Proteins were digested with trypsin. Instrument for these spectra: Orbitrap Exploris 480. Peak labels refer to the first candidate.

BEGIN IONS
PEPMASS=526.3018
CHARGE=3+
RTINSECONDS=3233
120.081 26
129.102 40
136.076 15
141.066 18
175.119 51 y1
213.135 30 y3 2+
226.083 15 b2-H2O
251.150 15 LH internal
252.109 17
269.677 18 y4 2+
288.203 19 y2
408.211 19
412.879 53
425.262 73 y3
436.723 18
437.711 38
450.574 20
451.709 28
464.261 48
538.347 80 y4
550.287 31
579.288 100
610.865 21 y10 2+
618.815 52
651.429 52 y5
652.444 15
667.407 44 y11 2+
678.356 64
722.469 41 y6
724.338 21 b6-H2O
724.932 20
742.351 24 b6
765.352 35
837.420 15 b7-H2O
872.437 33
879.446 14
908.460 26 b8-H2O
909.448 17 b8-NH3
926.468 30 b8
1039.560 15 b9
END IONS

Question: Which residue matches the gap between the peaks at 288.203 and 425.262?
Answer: Between the peaks lies a gap of 137.059, matching histidine (H), for which the residue mass is 137.059.

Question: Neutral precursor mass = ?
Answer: (m/z − 1.00728) × 3 = 1575.884 Da.

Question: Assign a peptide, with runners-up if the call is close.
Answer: ENLNRDIALLHLR
Chance of being right: 0.99